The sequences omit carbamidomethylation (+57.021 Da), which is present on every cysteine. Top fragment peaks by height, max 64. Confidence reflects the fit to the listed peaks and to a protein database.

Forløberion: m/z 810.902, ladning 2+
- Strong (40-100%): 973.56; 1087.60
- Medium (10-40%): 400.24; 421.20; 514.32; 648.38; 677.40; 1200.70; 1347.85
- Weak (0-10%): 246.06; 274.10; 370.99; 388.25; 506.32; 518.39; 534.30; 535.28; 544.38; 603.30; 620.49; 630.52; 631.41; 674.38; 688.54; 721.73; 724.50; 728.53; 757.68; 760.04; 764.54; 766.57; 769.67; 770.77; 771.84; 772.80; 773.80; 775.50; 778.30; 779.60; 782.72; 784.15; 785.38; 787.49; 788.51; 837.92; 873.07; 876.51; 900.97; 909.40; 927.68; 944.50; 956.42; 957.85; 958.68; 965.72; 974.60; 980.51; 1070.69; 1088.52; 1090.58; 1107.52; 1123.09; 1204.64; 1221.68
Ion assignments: b2+ 274.10, y4+ 400.24, b3+ 421.20, a4+ 506.32, y5+ 514.32, b4+ 534.30, y10++ 544.38, b5-NH3+ 631.41, b5+ 648.38, y12++ 674.38, y6+ 677.40, b6-NH3+ 728.53, y7-H2O+ 787.49, y8+ 876.51, b8+ 944.50, y9-NH3+ 956.42, y9+ 973.56, y9+ isotope 974.60, y10+ 1087.60, y10+ isotope 1088.52, b9-NH3+ 1090.58, b9+ 1107.52, y11+ 1200.70, b10-NH3+ 1204.64, b10+ 1221.68, y12+ 1347.85
What it could be:
* CLFINPAQYNPAGR (prob. 99%)
Mods: only the fixed ones; Chemical formula: C72H109N21O20S; Calculated mass: 1619.7878 Da; Matched intensity: 76%; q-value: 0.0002; Measured neutral mass: 1619.789 Da

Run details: Proteins were digested with trypsin. Fragment tolerance: 0.5 m/z.